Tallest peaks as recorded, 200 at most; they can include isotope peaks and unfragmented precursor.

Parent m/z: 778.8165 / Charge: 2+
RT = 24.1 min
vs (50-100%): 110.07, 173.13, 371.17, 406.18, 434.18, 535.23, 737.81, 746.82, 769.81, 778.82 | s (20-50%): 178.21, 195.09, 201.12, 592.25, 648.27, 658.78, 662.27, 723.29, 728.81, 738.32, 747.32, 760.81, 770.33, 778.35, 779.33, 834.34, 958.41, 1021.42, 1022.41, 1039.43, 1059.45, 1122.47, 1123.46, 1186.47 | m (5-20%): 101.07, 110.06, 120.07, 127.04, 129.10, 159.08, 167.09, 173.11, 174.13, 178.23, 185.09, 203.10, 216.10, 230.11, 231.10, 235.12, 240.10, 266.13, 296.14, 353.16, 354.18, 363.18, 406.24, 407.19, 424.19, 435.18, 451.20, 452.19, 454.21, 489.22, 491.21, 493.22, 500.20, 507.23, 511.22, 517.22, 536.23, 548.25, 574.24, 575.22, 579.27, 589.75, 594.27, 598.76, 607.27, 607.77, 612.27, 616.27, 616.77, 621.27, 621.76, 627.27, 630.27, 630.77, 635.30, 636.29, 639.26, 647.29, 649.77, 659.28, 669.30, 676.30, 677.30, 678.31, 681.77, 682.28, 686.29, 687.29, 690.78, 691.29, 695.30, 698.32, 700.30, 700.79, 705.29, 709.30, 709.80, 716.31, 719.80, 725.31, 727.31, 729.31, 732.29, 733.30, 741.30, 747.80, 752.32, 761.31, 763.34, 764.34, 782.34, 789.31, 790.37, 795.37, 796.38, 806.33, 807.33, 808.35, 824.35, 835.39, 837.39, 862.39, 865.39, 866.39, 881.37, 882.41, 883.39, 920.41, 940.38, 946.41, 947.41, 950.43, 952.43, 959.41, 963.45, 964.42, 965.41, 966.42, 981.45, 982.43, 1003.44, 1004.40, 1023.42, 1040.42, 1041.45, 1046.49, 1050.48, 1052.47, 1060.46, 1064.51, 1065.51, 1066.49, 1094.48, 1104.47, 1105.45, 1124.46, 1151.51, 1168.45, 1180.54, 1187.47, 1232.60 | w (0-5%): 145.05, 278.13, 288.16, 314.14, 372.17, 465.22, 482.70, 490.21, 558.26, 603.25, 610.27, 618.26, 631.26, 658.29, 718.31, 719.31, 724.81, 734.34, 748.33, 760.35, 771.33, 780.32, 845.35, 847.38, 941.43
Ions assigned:
ion	m/z
imm(Q)	101.07
imm(H)	110.07
y2-18	159.08
internal GH-28	167.09
internal GH	195.09
y3-18	216.10
b2	240.10
internal GHT-18	278.13
internal GHT	296.14
y4-18	353.16
y4	371.17
y4 iso1	372.17
a4	406.18
a4 iso1	407.19
internal QGHT	424.19
b4	434.18
b4 iso1	435.18
y5-64	454.21
b10-18(2+)	482.70
y5-18	500.20
a5	507.23
b5-18	517.22
b5	535.23
b5 iso1	536.23
b6-18	574.24
y6	575.22
b6	592.25
y13-18(2+)	621.76
b13(2+)	662.27
y8-64	669.30
b14-18(2+)	681.77
b14(2+)	690.78
b14(2+) iso1	691.29
a7	695.30
b7	723.29
b15-18(2+)	732.29
y8	733.30
b15(2+)	741.30
precursor-64(2+)	746.82
precursor-64(2+) iso1	747.32
precursor-18(2+)	769.81
precursor(2+)	778.82
precursor(2+) iso1	779.33
b8-18	806.33
b8-18 iso1	807.33
b8	824.35
y9	834.34
b9	881.37
y11-64	958.41
y11-64 iso1	959.41
y11-18	1004.40
b11-18	1021.42
y11	1022.41
y11 iso1	1023.42
b11	1039.43
y12-64	1059.45
y12-64 iso1	1060.46
y12-18	1105.45
b12-64	1122.47
y12	1123.46
y12 iso1	1124.46
b12-18	1168.45
b12	1186.47
b12 iso1	1187.47
Likeliest peptide: (pyro)-QQGHTGMTGTGM(ox)HGTG
Conf.: very high
Share of listed intensity explained: 53% | Precursor neutral mass: 1555.618 Da | Order not shown by the fragments: Q1-Q2, G3-H4

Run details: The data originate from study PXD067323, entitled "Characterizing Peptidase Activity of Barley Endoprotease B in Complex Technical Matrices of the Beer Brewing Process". Organisms in this study: Hordeum vulgare subsp. vulgare and Komagataella phaffii. The analysis was done without digesting the sample with a protease. Setup: Orbitrap Fusion Lumos, HCD.